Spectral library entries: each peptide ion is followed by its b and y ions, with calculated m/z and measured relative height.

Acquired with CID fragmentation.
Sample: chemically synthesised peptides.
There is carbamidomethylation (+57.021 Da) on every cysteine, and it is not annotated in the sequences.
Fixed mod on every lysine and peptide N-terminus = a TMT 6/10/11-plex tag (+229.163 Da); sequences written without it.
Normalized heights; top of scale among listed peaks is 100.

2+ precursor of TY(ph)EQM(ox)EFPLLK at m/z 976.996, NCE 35
331.218=2 b1
376.276=39 y1
488.307=1 y6++
489.360=23 y2
574.248=5 b2
602.444=5 y3
699.497=100 y4
703.290=14 b3
831.349=18 b4
846.565=46 y5
1107.427=25 b6
1122.643=7 y7
1250.702=5 y8
1254.495=55 b7
1351.548=1 b8
1379.744=4 y9
1464.632=11 b9
1577.716=23 b10
1622.774=2 y10

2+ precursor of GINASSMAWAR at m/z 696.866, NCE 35
246.156=5 y2
287.192=36 b1
400.276=26 b2
432.235=11 y3
440.211=2 y8++
497.232=5 y9++
503.272=10 y4
514.319=38 b3
553.774=26 y10++
585.356=21 b4
634.313=18 y5
672.388=25 b5
721.345=15 y6
759.420=31 b6
808.377=29 y7
879.414=27 y8
890.460=35 b7
961.497=100 b8
993.457=58 y9
1106.541=14 y10
1147.577=26 b9
1218.614=30 b10

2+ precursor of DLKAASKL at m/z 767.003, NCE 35
345.197=5 b1
458.281=1 b2
489.360=3 y2
538.366=6 y6++
576.392=6 y3
594.908=100 y7++
647.429=6 y4
701.455=24 b7++
718.466=11 y5
815.539=8 b3
886.576=5 b4
957.613=5 b5
1044.645=2 b6
1075.724=4 y6
1188.808=5 y7

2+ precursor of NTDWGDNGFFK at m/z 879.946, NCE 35
344.213=9 b1
376.276=17 y1
445.261=7 b2
523.344=14 y2
560.288=100 b3
670.413=5 y3
727.434=11 y4
746.367=10 b4
803.389=10 b5
841.477=83 y5
918.415=74 b6
956.504=8 y6
1013.525=21 y7
1032.458=7 b7
1089.480=4 b8
1199.605=88 y8
1236.548=10 b9
1314.632=8 y9
1383.617=13 b10
1415.679=8 y10

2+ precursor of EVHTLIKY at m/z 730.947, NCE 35
359.213=46 b1
458.281=41 b2
461.782=2 b6++
502.311=2 y6++
539.339=55 y2
551.845=2 y7++
595.340=30 b3
640.411=100 b7++
652.423=64 y3
696.388=20 b4
765.507=35 y4
809.472=25 b5
866.555=48 y5
922.556=33 b6
1003.614=62 y6
1102.682=32 y7

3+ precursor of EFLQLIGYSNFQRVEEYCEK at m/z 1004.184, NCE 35
359.213=17 b1
376.276=23 y1
414.710=2 y4++
505.318=8 y2
506.281=27 b2
619.365=20 b3
665.349=14 y3
671.337=6 y8++
735.366=2 y9++
747.424=50 b4
808.901=11 y10++
828.412=42 y4
860.508=62 b5
865.922=8 y11++
909.438=23 y12++
913.494=95 b13++
957.455=41 y5
963.028=20 b14++
973.592=72 b6
990.970=8 y13++
1019.481=83 y14++
1027.549=39 b15++
1030.613=19 b7
1076.023=38 y15++
1086.497=22 y6
1092.070=53 b16++
1132.565=64 y16++
1173.602=14 b17++
1185.566=17 y7
1193.677=19 b8
1196.594=45 y17++
1253.617=25 b18++
1280.709=6 b9
1318.139=72 b19++
1326.670=100 y19++
1341.667=3 y8
1394.752=6 b10
1469.726=2 y9
1541.820=3 b11
1616.794=2 y10
1669.879=3 b12
1817.869=2 y12
1825.980=3 b13

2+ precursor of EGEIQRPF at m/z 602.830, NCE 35
263.139=13 y2
359.213=11 b1
416.234=2 b2
419.240=4 y3
471.764=100 b6++
520.290=57 b7++
545.277=36 b3
547.299=5 y4
658.361=17 b4
660.383=21 y5
786.419=17 b5
789.425=3 y6
846.447=18 y7
942.521=2 b6

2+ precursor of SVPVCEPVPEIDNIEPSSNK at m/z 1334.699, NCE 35
376.276=1 y1
416.271=17 b2
490.319=2 y2
513.323=1 b3
577.351=7 y3
612.392=13 b4
664.383=5 y4
761.435=100 y5
772.422=14 b5
786.409=2 y12++
835.944=1 y13++
884.470=4 y14++
890.478=27 y6
901.465=46 b6
998.518=12 b7
1003.562=7 y7
1029.007=1 y16++
1078.541=1 y17++
1097.586=84 b8
1117.605=72 y8
1127.067=13 y18++
1176.601=5 y19++
1232.632=24 y9
1323.682=3 b10
1345.716=7 y10
1436.766=8 b11
1474.759=3 y11
1551.793=46 b12
1571.811=98 y12
1665.836=6 b13
1670.880=3 y13
1767.933=39 y14
1778.920=10 b14
1896.975=3 y15
1907.962=32 b15

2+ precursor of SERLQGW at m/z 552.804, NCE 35
205.097=32 y1
262.119=60 y2
317.202=22 b1
330.185=3 y5++
358.219=19 b4++
390.177=9 y3
394.706=4 y6++
422.248=91 b5++
446.245=68 b2
450.759=100 b6++
503.261=22 y4
602.346=24 b3
659.362=66 y5
715.430=19 b4
788.405=26 y6
843.489=21 b5
900.510=9 b6

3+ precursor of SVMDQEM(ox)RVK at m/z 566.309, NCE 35
376.276=11 y1
389.744=22 y4++
518.295=78 y6++
547.311=11 b3
662.338=100 b4
919.439=22 b6